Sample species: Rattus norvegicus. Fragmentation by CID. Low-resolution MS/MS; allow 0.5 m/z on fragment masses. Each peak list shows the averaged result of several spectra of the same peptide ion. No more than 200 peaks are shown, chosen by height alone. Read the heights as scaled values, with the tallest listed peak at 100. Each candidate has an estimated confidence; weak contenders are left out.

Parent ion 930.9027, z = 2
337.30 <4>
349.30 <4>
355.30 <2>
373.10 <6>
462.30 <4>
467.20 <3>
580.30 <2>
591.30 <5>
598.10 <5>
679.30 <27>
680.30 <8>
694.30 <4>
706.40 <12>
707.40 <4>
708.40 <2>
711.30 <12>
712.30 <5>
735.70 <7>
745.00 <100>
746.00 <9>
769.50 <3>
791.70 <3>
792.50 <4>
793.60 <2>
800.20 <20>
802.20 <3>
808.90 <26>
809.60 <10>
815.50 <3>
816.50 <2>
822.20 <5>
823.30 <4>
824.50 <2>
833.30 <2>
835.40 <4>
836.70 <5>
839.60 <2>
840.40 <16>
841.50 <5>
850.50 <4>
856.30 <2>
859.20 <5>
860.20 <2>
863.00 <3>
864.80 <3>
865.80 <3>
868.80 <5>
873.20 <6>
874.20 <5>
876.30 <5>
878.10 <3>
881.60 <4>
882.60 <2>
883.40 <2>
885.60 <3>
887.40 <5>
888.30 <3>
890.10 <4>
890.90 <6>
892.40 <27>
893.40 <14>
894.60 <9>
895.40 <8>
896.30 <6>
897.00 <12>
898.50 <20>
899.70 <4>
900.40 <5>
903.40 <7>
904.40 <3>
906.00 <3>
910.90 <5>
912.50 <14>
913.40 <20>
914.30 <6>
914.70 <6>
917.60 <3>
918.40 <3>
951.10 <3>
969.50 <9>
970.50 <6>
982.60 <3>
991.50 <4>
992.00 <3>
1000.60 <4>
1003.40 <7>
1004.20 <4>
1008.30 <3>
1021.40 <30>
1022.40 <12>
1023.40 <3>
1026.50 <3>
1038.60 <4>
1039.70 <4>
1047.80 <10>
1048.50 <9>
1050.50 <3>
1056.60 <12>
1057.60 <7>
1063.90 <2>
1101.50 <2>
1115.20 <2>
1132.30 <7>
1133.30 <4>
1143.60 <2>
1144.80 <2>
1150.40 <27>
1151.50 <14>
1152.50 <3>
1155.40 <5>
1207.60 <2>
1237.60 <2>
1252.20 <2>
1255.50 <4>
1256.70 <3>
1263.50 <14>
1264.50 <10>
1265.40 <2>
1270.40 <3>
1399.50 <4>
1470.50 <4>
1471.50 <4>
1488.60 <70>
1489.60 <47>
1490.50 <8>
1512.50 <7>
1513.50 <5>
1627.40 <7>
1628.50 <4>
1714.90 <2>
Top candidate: DEQPQLEEGEDELDSK
Estimated probability: 0.99
Modifications: none | Chemical formula: C75H117N19O36 | Cleavages seen: 10 of 15
Matched peaks: y4 (462.30), y5 (591.30), y6 (706.40), y7 (835.40), y8 (892.40), y9 (1021.40), y10 (1150.40), y11 (1263.50), y13 (1488.60), y13^2+ (745.00), y14^2+ (808.90), b3 (373.10), b6 (711.30), b7 (840.40), b8 (969.50), b9 (1026.50), b10 (1155.40), b11 (1270.40), b12 (1399.50), y9-18 (1003.40), b5-18 (580.30), b6-17 (694.30), b9-18 (1008.30), y6 iso1 (707.40), b6 iso1 (712.30), b7 iso1 (841.50), y8 iso1 (893.40), b8 iso1 (970.50), y9 iso1 (1022.40), y10 iso1 (1151.50), y11 iso1 (1264.50), y13 iso1 (1489.60)